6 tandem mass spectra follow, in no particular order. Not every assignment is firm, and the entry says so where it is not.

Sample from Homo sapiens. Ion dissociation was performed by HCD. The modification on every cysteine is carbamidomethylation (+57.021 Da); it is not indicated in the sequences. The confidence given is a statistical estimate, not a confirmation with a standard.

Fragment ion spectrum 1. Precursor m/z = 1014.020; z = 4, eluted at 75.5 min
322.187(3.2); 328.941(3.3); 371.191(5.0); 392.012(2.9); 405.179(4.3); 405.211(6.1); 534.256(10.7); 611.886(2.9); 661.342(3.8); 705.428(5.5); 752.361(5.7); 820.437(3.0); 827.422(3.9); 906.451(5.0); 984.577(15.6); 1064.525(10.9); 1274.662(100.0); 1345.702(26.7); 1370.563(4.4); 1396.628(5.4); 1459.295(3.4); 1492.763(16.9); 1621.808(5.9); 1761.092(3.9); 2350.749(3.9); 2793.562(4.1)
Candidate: [Acetyl]-LTQFLEAAQQEFNLPVRYLQEFAPLGTGGGLYHFR [60%]
Interpreted peaks: 322.19 (y2); 371.19 (int. LQE); 405.18 (int. QEF); 405.21 (int. YLQ); 534.26 (int. YLQE); 827.42 (b7-H2O); 906.45 (y8); 1064.53 (y10); 1274.66 (y12); 1345.70 (y13); 1492.76 (y14); 1621.81 (y15)

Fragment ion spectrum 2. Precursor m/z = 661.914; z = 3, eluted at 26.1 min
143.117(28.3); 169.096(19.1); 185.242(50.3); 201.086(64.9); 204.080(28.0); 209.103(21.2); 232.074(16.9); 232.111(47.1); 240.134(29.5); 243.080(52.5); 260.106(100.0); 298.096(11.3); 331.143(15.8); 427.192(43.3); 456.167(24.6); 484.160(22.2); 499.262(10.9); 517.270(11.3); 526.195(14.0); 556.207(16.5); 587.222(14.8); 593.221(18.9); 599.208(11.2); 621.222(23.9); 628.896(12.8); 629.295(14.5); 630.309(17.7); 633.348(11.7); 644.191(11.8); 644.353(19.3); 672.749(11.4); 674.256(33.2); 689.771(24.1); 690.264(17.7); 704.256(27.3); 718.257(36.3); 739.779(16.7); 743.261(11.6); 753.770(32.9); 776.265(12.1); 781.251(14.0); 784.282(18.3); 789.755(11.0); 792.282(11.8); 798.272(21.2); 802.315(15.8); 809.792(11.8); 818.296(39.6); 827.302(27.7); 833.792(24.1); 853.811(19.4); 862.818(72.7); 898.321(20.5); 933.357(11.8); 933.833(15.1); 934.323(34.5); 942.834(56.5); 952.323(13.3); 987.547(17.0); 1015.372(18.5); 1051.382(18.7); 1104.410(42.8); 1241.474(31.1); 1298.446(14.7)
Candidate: VCACDHHGNMQSCHAEA [99%]
Elemental formula: C75H114N28O28S4; Calculated monoisotopic mass: 1982.7240 Da; Protein: Cadherin-6 (CDH6, P55285)
Interpreted peaks: 201.09 (y2-H2O); 204.08 (int. CA-CO); 209.10 (int. HA); 232.07 (int. CA); 232.11 (a2); 260.11 (b2); 298.10 (int. CH); 331.14 (b3); 427.19 (y4); 456.17 (int. SCHA); 484.16 (int. ACDH); 526.20 (b9^2); 587.22 (y5); 628.90 (y16^3); 674.26 (y6); 689.77 (y12^2); 743.26 (b6); 802.32 (y7); 818.30 (y14-H2O^2); 827.30 (y14^2); 853.81 (y15-H2O^2); 862.82 (y15^2); 933.36 (y8); 933.83 (y16-H2O^2); 934.32 (y16-NH3^2); 942.83 (y16^2); 1051.38 (b9); 1104.41 (y10); 1241.47 (y11)

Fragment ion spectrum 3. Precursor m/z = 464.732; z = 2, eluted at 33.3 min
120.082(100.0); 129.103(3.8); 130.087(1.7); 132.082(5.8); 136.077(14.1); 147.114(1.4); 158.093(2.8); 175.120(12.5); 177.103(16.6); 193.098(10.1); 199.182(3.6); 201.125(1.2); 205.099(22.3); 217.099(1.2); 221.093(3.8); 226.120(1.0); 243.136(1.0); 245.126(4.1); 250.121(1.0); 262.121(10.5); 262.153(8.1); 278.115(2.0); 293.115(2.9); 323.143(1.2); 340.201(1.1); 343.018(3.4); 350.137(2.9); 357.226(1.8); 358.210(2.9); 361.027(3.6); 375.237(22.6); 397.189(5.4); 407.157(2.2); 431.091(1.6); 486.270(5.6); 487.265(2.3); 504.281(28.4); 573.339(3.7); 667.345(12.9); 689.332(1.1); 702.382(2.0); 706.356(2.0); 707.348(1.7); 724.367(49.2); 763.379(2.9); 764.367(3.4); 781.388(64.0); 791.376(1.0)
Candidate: FGGYELSR [99%]
Elemental formula: C42H61N11O13; Calculated monoisotopic mass: 927.4450 Da
Interpreted peaks: 120.08 (imm F); 136.08 (imm Y); 158.09 (y1-NH3); 175.12 (y1); 177.10 (a2); 193.10 (int. GY-CO); 201.13 (int. LS); 205.10 (b2); 221.09 (int. GY); 243.14 (int. EL); 245.13 (y2-NH3); 262.12 (b3); 262.15 (y2); 278.12 (int. GGY); 293.12 (int. YE); 350.14 (int. GYE); 357.23 (y3-H2O); 358.21 (y3-NH3); 375.24 (y3); 407.16 (int. GGYE); 486.27 (y4-H2O); 504.28 (y4); 667.35 (y5); 706.36 (y6-H2O); 724.37 (y6); 763.38 (y7-H2O); 764.37 (y7-NH3); 781.39 (y7)

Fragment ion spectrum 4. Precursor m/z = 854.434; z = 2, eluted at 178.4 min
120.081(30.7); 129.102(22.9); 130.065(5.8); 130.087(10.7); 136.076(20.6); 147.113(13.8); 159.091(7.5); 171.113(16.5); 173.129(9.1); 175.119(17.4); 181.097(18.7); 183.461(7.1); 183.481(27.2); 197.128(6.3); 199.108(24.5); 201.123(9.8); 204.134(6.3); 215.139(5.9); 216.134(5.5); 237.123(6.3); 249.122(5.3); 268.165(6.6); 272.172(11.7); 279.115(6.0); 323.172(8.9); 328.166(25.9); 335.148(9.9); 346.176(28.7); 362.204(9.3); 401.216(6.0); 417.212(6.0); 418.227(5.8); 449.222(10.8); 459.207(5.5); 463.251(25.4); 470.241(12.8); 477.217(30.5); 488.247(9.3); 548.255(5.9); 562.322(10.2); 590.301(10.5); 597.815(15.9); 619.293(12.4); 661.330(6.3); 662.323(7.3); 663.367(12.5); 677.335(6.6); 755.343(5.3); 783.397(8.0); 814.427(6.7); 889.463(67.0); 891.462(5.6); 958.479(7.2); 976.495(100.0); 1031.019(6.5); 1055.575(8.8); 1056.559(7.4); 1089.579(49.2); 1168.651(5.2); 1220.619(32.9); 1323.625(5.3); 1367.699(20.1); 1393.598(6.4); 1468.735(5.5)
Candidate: AAPTFMISPETVTGTGK [99%]
Elemental formula: C75H122N18O25S; Calculated monoisotopic mass: 1706.8549 Da; Protein: Microtubule-associated protein 4 (MAP4, P27816)
Interpreted peaks: 120.08 (imm F); 129.10 (y1-H2O); 130.09 (y1-NH3); 147.11 (y1); 171.11 (int. PT-CO); 173.13 (int. IS-CO); 181.10 (int. PT-H2O); 199.11 (int. PT); 201.12 (int. IS); 204.13 (y2); 249.12 (int. TF); 279.12 (int. FM); 323.17 (b4-H2O); 328.17 (int. PTF-H2O); 346.18 (int. PTF); 362.20 (y4); 417.21 (int. APTF); 463.25 (y5); 470.24 (b5-H2O); 477.22 (int. PTFM); 488.25 (b5); 562.32 (y6); 590.30 (int. PTFMI); 619.29 (b6); 663.37 (y7); 677.34 (int. PTFMIS); 783.40 (y15^2); 889.46 (y9); 958.48 (y10-H2O); 976.50 (y10); 1089.58 (y11); 1220.62 (y12); 1367.70 (y13); 1468.74 (y14)

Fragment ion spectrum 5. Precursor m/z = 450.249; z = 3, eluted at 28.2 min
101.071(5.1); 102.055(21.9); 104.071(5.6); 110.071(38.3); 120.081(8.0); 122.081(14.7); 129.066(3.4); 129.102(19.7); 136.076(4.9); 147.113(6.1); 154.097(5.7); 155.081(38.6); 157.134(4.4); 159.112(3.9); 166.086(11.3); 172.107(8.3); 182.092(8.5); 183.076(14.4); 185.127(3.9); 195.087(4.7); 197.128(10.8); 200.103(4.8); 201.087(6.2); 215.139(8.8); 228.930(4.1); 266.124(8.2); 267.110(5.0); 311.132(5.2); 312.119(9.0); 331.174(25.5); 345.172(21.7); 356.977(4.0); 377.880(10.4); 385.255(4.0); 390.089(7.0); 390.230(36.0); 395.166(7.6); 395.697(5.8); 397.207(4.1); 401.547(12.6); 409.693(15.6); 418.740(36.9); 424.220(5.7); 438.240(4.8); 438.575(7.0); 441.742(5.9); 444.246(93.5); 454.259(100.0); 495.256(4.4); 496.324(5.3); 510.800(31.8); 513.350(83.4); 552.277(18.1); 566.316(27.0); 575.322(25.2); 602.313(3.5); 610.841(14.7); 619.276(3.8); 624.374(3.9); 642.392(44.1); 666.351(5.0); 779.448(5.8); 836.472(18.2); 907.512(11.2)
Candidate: QAEIAGHEPRIK [99%]
Elemental formula: C58H97N19O18; Calculated monoisotopic mass: 1347.7259 Da; Protein: Spectrin alpha chain, non-erythrocytic 1 (SPTAN1, Q13813)
Interpreted peaks: 101.07 (a1); 102.06 (imm E); 110.07 (imm H); 129.07 (int. AG); 129.10 (y1-H2O); 147.11 (y1); 157.13 (int. IA-CO); 172.11 (a2); 182.09 (b2-H2O); 183.08 (b2-NH3); 185.13 (int. IA); 195.09 (int. GH); 200.10 (b2); 201.09 (int. AE); 266.12 (int. AGH); 267.11 (int. HE); 311.13 (b3-H2O); 312.12 (b3-NH3); 345.17 (b7-H2O^2); 390.23 (y6^2); 395.17 (int. AGHE); 409.69 (b8-H2O^2); 418.74 (y7^2); 424.22 (b4-H2O); 444.25 (p-H2O^3); 454.26 (y8^2); 495.26 (b5-H2O); 496.32 (y4-NH3); 510.80 (y9^2); 513.35 (y4); 552.28 (b6-H2O); 566.32 (y10-H2O^2); 575.32 (y10^2); 610.84 (y11^2); 642.39 (y5); 779.45 (y6); 836.47 (y7); 907.51 (y8)

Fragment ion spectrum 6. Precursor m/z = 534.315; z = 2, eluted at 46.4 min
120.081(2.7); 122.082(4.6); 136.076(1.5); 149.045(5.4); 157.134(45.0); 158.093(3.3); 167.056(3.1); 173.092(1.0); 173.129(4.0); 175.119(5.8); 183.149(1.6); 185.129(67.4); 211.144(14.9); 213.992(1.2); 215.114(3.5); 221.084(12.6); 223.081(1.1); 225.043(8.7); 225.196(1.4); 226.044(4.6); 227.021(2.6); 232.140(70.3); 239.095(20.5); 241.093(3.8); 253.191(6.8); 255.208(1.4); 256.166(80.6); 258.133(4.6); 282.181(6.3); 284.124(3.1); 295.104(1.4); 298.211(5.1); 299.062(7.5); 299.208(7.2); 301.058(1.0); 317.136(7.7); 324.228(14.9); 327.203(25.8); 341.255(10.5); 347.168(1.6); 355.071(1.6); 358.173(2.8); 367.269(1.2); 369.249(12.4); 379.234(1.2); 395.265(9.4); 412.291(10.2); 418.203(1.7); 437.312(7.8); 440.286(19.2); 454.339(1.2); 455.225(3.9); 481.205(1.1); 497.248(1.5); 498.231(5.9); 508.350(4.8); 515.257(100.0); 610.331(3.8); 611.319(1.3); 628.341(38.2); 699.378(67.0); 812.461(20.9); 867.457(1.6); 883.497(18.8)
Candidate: ALALALPADGR [99%]
Elemental formula: C47H82N14O14; Calculated monoisotopic mass: 1066.6135 Da; Protein: Catechol O-methyltransferase domain-containing protein 1 (COMTD1, Q86VU5)
Interpreted peaks: 157.13 (a2); 158.09 (y1-NH3); 175.12 (y1); 183.15 (int. LP-CO); 185.13 (b2); 211.14 (int. LP); 215.11 (y2-NH3); 232.14 (y2); 256.17 (b3); 258.13 (y5^2); 282.18 (int. ALP); 284.12 (int. PAD); 298.21 (int. LAL); 341.26 (a4); 347.17 (y3); 369.25 (b4); 395.27 (int. LALP); 412.29 (a5); 418.20 (y4); 440.29 (b5); 497.25 (y5-H2O); 498.23 (y5-NH3); 515.26 (y5); 610.33 (y6-H2O); 611.32 (y6-NH3); 628.34 (y6); 699.38 (y7); 812.46 (y8); 883.50 (y9)